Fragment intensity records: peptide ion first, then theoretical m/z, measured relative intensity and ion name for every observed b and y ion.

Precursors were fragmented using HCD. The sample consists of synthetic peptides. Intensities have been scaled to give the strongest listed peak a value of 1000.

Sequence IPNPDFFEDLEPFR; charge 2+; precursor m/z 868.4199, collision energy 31
175.119 (int. 80) y1
211.144 (int. 240) b2
322.187 (int. 20) y2
325.187 (int. 230) b3
419.240 (int. 550) y3
537.267 (int. 70) b5
548.283 (int. 140) y4
600.290 (int. 10) y9²⁺
661.367 (int. 410) y5
684.335 (int. 30) b6
706.330 (int. 430) y11²⁺
763.352 (int. 70) y12²⁺
776.394 (int. 250) y6
811.878 (int. 230) y13²⁺
905.436 (int. 320) y7
1052.505 (int. 390) y8
1075.473 (int. 40) b9
1199.573 (int. 370) y9
1314.600 (int. 170) y10
1317.600 (int. 20) b11
1411.653 (int. 1000) y11
1525.696 (int. 260) y12
1622.749 (int. 50) y13

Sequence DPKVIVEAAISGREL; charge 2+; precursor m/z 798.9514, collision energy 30
132.102 (int. 30) y1
213.087 (int. 120) b2
341.182 (int. 350) b3
440.250 (int. 450) b4
474.267 (int. 110) y4
553.334 (int. 240) b5
561.299 (int. 250) y5
652.403 (int. 120) b6
674.383 (int. 170) y6
692.912 (int. 150) y13²⁺
733.404 (int. 50) b14²⁺
741.438 (int. 1000) y14²⁺
745.420 (int. 280) y7
781.445 (int. 110) b7
816.457 (int. 390) y8
852.483 (int. 30) b8
923.520 (int. 30) b9
945.500 (int. 550) y9
1044.568 (int. 680) y10
1157.652 (int. 800) y11
1256.721 (int. 430) y12

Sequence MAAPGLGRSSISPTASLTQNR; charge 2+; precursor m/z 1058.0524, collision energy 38
175.119 (int. 1000) y1
203.085 (int. 840) b2
274.122 (int. 330) b3
289.162 (int. 300) y2
417.220 (int. 90) y3
428.196 (int. 90) b5
518.268 (int. 350) y4
541.280 (int. 80) b6
631.352 (int. 90) y5
718.384 (int. 250) y6
754.403 (int. 150) b8
789.421 (int. 120) y7
913.975 (int. 300) b19²⁺
921.495 (int. 290) y18²⁺
928.467 (int. 120) b10
957.014 (int. 120) y19²⁺
987.522 (int. 890) y9
1041.551 (int. 250) b11
1074.554 (int. 740) y10
1128.583 (int. 260) b12
1187.638 (int. 240) y11
1274.670 (int. 270) y12
1361.702 (int. 350) y13

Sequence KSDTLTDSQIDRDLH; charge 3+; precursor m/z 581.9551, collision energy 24
156.077 (int. 570) y1
216.134 (int. 60) b2
269.161 (int. 540) y2
270.648 (int. 90) y4²⁺
331.161 (int. 70) b3
384.704 (int. 40) y6²⁺
448.733 (int. 20) y7²⁺
492.249 (int. 360) y8²⁺
540.289 (int. 20) y4
545.293 (int. 50) b5
600.286 (int. 130) y10²⁺
655.316 (int. 120) y5
656.828 (int. 60) y11²⁺
707.352 (int. 220) y12²⁺
738.352 (int. 950) b13²⁺
761.368 (int. 160) b7
764.866 (int. 290) y13²⁺
768.400 (int. 90) y6
794.894 (int. 560) b14²⁺
808.382 (int. 1000) y14²⁺
976.458 (int. 30) b9
983.490 (int. 20) y8
1098.517 (int. 20) y9
1204.569 (int. 20) b11

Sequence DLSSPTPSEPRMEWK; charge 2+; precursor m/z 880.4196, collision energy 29
147.113 (int. 70) y1
229.118 (int. 450) b2
316.150 (int. 180) b3
333.192 (int. 510) y2
403.182 (int. 50) b4
580.282 (int. 720) y9²⁺
601.283 (int. 50) b6
630.806 (int. 50) y10²⁺
679.332 (int. 870) y11²⁺
714.327 (int. 80) b13²⁺
722.848 (int. 350) y12²⁺
766.364 (int. 340) y13²⁺
822.906 (int. 240) y14²⁺
846.429 (int. 610) y6
1159.556 (int. 1000) y9
1260.604 (int. 170) y10
1357.657 (int. 550) y11
1427.647 (int. 200) b13

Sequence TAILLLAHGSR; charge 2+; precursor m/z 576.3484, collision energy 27
173.092 (int. 310) b2
175.119 (int. 40) y1
262.151 (int. 50) y2
286.176 (int. 720) b3
319.172 (int. 270) y3
320.680 (int. 20) y6²⁺
377.222 (int. 120) y7²⁺
399.260 (int. 520) b4
433.764 (int. 400) y8²⁺
456.231 (int. 500) y4
490.306 (int. 690) y9²⁺
512.344 (int. 370) b5
525.825 (int. 120) y10²⁺
527.268 (int. 840) y5
625.428 (int. 120) b6
640.353 (int. 1000) y6
696.465 (int. 70) b7
753.437 (int. 890) y7
833.524 (int. 70) b8
866.521 (int. 660) y8
890.546 (int. 20) b9
977.578 (int. 20) b10
979.605 (int. 150) y9

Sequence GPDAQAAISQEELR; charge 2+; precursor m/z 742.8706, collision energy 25
155.081 (int. 58) b2
175.119 (int. 96) y1
270.108 (int. 327) b3
288.203 (int. 115) y2
341.146 (int. 385) b4
417.246 (int. 77) y3
469.204 (int. 327) b5
540.241 (int. 289) b6
546.288 (int. 115) y4
572.801 (int. 19) y10²⁺
608.320 (int. 19) y11²⁺
611.278 (int. 250) b7
674.347 (int. 154) y5
714.360 (int. 38) y13²⁺
724.362 (int. 308) b8
761.379 (int. 1000) y6
811.394 (int. 38) b9
874.463 (int. 500) y7
945.500 (int. 692) y8
1016.537 (int. 711) y9
1144.596 (int. 269) y10
1215.633 (int. 77) y11
1330.660 (int. 58) y12

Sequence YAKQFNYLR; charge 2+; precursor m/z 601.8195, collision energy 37
175.119 (int. 300) y1
235.108 (int. 70) b2
288.203 (int. 60) y2
363.203 (int. 10) b3
451.266 (int. 80) y3
484.769 (int. 110) y7²⁺
491.261 (int. 80) b4
520.288 (int. 40) y8²⁺
565.309 (int. 220) y4
712.378 (int. 780) y5
840.436 (int. 1000) y6
968.531 (int. 310) y7
1039.568 (int. 90) y8

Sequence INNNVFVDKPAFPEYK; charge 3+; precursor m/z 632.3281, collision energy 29
147.113 (int. 160) y1
228.134 (int. 340) b2
268.639 (int. 20) y4²⁺
310.176 (int. 470) y2
342.177 (int. 60) b3
426.219 (int. 200) y7²⁺
456.220 (int. 80) b4
490.266 (int. 160) y8²⁺
536.271 (int. 690) y4
547.779 (int. 80) y9²⁺
555.289 (int. 90) b5
597.314 (int. 190) y10²⁺
670.848 (int. 830) y11²⁺
683.340 (int. 160) y5
702.357 (int. 30) b6
720.382 (int. 260) y12²⁺
754.377 (int. 120) y6
777.404 (int. 290) y13²⁺
793.404 (int. 10) b14²⁺
801.425 (int. 20) b7
834.425 (int. 780) y14²⁺
851.430 (int. 910) y7
874.936 (int. 70) b15²⁺
891.446 (int. 1000) y15²⁺
916.452 (int. 10) b8
979.525 (int. 160) y8
1094.552 (int. 270) y9
1193.620 (int. 210) y10
1340.688 (int. 330) y11
1439.757 (int. 40) y12